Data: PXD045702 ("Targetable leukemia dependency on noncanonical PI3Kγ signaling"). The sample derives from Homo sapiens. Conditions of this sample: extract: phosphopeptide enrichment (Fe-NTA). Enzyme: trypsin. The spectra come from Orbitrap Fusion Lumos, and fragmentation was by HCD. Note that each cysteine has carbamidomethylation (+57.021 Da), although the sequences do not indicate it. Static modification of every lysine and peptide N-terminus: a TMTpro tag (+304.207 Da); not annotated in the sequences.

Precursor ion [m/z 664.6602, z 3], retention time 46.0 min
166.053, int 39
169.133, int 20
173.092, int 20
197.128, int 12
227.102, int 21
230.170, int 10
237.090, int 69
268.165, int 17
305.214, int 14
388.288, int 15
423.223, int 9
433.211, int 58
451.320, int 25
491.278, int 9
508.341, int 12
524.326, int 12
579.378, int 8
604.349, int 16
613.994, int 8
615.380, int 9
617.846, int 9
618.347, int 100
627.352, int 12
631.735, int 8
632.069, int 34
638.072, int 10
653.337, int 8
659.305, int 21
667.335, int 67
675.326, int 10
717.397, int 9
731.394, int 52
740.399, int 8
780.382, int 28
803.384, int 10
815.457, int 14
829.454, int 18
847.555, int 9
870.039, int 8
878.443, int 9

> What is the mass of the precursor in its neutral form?
By the relation M = (m/z − 1.00728) × 3, M is 1990.959 Da.

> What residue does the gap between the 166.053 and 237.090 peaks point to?
The gap equals 71.037 and corresponds to alanine (A), which has a residue mass of 71.037.

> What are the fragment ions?
- y1, 166.053
- PV-CO internal, 169.133
- y2-CH4SO, 173.092
- PV internal, 197.128
- PE internal, 227.102
- y2, 237.090
- PVA internal, 268.165
- cleaved tag, 305.214
- PEPV internal, 423.223
- y4, 433.211
- b2, 491.278
- b7-H3PO4++, 618.347
- y6, 659.305
- b7++, 667.335
- b4-H3PO4, 675.326
- b9-H3PO4++, 731.394
- b9++, 780.382
- b6-H3PO4, 803.384
- b11-H3PO4++, 829.454
- b11++, 878.443

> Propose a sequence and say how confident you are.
{"ADS[Phospho]DGAKPEPVAM[Oxidation]": "near certain"}

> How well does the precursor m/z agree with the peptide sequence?
Theoretical m/z = 664.6595, thus error = +1.0 ppm.